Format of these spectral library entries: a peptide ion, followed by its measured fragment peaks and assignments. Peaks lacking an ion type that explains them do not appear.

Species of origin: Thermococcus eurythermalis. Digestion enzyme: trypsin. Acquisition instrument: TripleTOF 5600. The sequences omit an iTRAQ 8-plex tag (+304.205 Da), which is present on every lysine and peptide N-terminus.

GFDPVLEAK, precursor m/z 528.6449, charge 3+
169.135  53 "internal PV-CO"
197.126  30 "internal PV"
215.139  78 "internal LE-CO"
243.135  36 "internal LE"
305.213  73 "cleaved tag"
362.234  197 "b1"
451.318  187 "y1"
481.307  124 "a2"
509.297  151 "b2"
522.357  133 "y2"
624.328  1000 "b3"
633.398  43 "y3-H2O"
651.400  57 "y3"
721.386  116 "b4"
764.493  41 "y4"
792.451  68 "a5"
820.453  196 "b5"
933.531  23 "b6"
ID confidence: 0.99

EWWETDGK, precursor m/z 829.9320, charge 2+
159.092  118 "imm(W)"
305.208  85 "cleaved tag"
406.263  100 "a1"
434.254  1000 "b1"
451.314  83 "y1"
508.336  453 "y2"
592.341  168 "a2"
620.328  211 "b2"
623.351  45 "y3"
724.421  100 "y4"
778.424  65 "a3"
806.426  131 "b3"
820.924  76 "p-H2O++"
853.458  74 "y5"
907.451  76 "a4"
935.462  48 "b4"
1039.525  127 "y6"
1151.522  186 "b6"
1225.621  258 "y7"
ID confidence: 0.99

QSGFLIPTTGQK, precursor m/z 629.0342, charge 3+
171.113  195 "internal PT-CO"
181.098  92 "internal PT-H2O"
199.105  62 "internal PT"
305.214  156 "cleaved tag"
433.278  246 "b1"
451.316  329 "y1"
468.278  77 "y6++"
485.234  82 "internal PTTGQ"
520.290  122 "b2"
559.315  166 "b3-H2O"
562.347  102 "y2-NH3"
577.321  607 "b3"
579.369  92 "y2"
636.393  275 "y3"
696.397  521 "a4"
706.377  74 "b4-H2O"
724.393  1000 "b4"
737.432  143 "y4"
809.489  163 "a5"
837.476  608 "b5"
838.497  301 "y5"
917.525  64 "y6-H2O"
922.567  84 "a6"
935.547  275 "y6"
950.569  92 "b6"
ID confidence: 0.99